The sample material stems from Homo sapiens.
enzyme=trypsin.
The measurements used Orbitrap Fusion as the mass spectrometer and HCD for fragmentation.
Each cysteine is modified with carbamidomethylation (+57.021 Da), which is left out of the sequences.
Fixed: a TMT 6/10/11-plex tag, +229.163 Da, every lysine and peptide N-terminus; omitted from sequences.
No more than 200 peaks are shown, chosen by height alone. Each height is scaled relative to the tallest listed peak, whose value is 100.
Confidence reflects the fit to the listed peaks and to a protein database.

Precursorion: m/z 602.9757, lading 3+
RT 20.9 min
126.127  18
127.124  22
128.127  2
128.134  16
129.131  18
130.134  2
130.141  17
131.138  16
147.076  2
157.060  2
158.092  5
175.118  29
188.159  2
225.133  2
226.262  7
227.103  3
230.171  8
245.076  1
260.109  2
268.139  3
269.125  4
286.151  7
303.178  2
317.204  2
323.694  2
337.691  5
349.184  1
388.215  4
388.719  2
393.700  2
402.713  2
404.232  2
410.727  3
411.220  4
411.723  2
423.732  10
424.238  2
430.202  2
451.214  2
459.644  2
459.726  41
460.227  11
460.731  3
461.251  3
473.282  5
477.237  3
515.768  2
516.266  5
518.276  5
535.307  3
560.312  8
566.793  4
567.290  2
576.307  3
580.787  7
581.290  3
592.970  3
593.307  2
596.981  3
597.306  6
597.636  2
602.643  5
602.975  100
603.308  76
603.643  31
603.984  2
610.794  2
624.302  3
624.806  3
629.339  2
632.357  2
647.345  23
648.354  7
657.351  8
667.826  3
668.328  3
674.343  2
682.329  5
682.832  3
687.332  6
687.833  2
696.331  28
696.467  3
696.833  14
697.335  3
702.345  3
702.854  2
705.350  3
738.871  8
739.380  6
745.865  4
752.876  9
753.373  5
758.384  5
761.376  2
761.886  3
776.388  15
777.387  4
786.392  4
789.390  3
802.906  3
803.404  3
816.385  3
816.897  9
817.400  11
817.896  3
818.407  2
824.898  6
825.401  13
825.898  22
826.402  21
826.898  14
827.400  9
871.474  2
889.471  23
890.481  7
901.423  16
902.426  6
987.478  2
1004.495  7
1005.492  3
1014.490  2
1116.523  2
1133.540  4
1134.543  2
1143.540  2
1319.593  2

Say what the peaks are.
- 175.118: y(1) +R
- 303.178: y(2) +Q
- 473.282: y(4) +GL
- 560.312: y(5) +S
- 647.345: y(6) +S
- 776.388: y(7) +E
- 889.471: y(8) +L
- 1004.495: y(9) +D
- 1133.540: y(10) +E
- 702.345: y(13)^2 +GGR
- 745.865: y(14)^2 +S
- 317.204: b(1) +S
- 404.232: b(2) +S
- 461.251: b(3) +G
- 518.276: b(4) +G
- 337.691: b(5)^2 +R
- 459.726: b(7)^2 +ED
- 516.266: b(8)^2 +L
- 580.787: b(9)^2 +E
- 624.302: b(10)^2 +S
- 667.826: b(11)^2 +S
- 696.331: b(12)^2 +G
- 752.876: b(13)^2 +L
- 816.897: b(14)^2 +Q
- 158.092: y(1)-17
- 286.151: y(2)-17
- 629.339: y(6)-18
- 758.384: y(7)-18
- 871.474: y(8)-18
- 987.478: y(9)-17
- 1116.523: y(10)-17
- 657.351: b(5)-17
- 786.392: b(6)-17
- 393.700: b(6)-17^2
- 901.423: b(7)-17
- 451.214: b(7)-17^2
- 1014.490: b(8)-17
- 1143.540: b(9)-17
- 687.332: b(12)-18^2
- 596.981: p-18^3
- 597.306: p-17^3
- 602.975: p^3
- 245.076: ED internal
- 230.171: cleaved tag
- 126.127: tag reporter
- 127.124: tag reporter
- 128.127: tag reporter
- 128.134: tag reporter
- 129.131: tag reporter
- 130.134: tag reporter
- 130.141: tag reporter
- 131.138: tag reporter
- 460.227: b(7)^2 13C
- 460.731: b(7)^2 13C2
- 581.290: b(9)^2 13C
- 597.636: p-17^3 13C
- 603.308: p^3 13C
- 603.643: p^3 13C2
- 624.806: b(10)^2 13C
- 648.354: y(6) 13C
- 668.328: b(11)^2 13C
- 687.833: b(12)-18^2 13C
- 696.833: b(12)^2 13C
- 697.335: b(12)^2 13C2
- 753.373: b(13)^2 13C
- 777.387: y(7) 13C
- 817.400: b(14)^2 13C
- 817.896: b(14)^2 13C2
- 890.481: y(8) 13C
- 902.426: b(7)-17 13C
- 1005.492: y(9) 13C
- 1134.543: y(10) 13C

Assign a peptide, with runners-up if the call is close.
SSGGREDLESSGLQR
Assignment confidence: 99%

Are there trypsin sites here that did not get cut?
1 in total, after R5.

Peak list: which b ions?
b1, b2, b3, b4, b5, b7, b8, b9, b10, b11, b12, b13 and b14.